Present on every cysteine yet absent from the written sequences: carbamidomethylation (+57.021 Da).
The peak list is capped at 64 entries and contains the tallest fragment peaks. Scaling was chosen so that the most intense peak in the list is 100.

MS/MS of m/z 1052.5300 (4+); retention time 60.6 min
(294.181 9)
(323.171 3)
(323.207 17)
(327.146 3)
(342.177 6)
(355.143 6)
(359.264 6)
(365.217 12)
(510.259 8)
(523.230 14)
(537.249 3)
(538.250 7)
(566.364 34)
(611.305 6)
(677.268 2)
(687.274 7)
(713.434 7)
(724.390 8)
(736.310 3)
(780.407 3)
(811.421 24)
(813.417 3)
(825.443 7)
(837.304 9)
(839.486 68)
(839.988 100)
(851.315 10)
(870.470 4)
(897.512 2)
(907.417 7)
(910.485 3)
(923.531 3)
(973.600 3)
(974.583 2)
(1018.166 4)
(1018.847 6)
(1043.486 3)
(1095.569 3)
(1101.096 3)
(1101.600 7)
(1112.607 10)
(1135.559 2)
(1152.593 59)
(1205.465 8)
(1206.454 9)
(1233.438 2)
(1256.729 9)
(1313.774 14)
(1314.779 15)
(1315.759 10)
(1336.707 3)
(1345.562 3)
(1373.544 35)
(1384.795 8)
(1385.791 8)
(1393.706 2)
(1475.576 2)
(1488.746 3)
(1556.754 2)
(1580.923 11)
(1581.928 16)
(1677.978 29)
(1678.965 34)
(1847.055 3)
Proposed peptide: NTKVDKTVERKCCVECPPCPAPPVAGPSVFLFPPKPK
Est. probability: 90%
Modifications: only the fixed ones; Elemental formula: C187H300N50O52S4; Calculated monoisotopic mass: 4206.1251 Da; Protein match: Immunoglobulin heavy constant gamma 2 (IGHG2, P01859); Location: 91-127; Neutral mass: 4206.091 Da
Fragment ions:
(294.181 9) = int PPV
(323.171 3) = unassigned
(323.207 17) = int PPK
(327.146 3) = unassigned
(342.177 6) = unassigned
(355.143 6) = int CPP
(359.264 6) = unassigned
(365.217 12) = int APPV
(510.259 8) = unassigned
(523.230 14) = int PPCPA
(537.249 3) = unassigned
(538.250 7) = unassigned
(566.364 34) = y(5)
(611.305 6) = unassigned
(677.268 2) = unassigned
(687.274 7) = unassigned
(713.434 7) = y(6)
(724.390 8) = unassigned
(736.310 3) = unassigned
(780.407 3) = unassigned
(811.421 24) = unassigned
(813.417 3) = unassigned
(825.443 7) = unassigned
(837.304 9) = unassigned
(839.486 68) = y(16)^2+
(839.988 100) = y(16)^2+ M+1
(851.315 10) = unassigned
(870.470 4) = unassigned
(897.512 2) = unassigned
(907.417 7) = unassigned
(910.485 3) = unassigned
(923.531 3) = y(18)^2+
(973.600 3) = y(8)
(974.583 2) = unassigned
(1018.166 4) = unassigned
(1018.847 6) = unassigned
(1043.486 3) = unassigned
(1095.569 3) = unassigned
(1101.096 3) = unassigned
(1101.600 7) = unassigned
(1112.607 10) = unassigned
(1135.559 2) = unassigned
(1152.593 59) = unassigned
(1205.465 8) = unassigned
(1206.454 9) = unassigned
(1233.438 2) = unassigned
(1256.729 9) = y(11)
(1313.774 14) = y(12)
(1314.779 15) = y(12) M+1
(1315.759 10) = unassigned
(1336.707 3) = unassigned
(1345.562 3) = unassigned
(1373.544 35) = unassigned
(1384.795 8) = y(13)
(1385.791 8) = y(13) M+1
(1393.706 2) = unassigned
(1475.576 2) = unassigned
(1488.746 3) = unassigned
(1556.754 2) = unassigned
(1580.923 11) = y(15)
(1581.928 16) = y(15) M+1
(1677.978 29) = y(16)
(1678.965 34) = unassigned
(1847.055 3) = unassigned

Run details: The material is from Homo sapiens. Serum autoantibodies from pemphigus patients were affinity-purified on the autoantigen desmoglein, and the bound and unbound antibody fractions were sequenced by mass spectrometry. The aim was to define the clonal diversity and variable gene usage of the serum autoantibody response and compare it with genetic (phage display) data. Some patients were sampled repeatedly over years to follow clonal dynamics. Sample conditions: material: serum antibodies; extract: desmoglein affinity column unbound fraction; method: LC-MS/MS, Q Exactive Plus. Ions fragmented via HCD.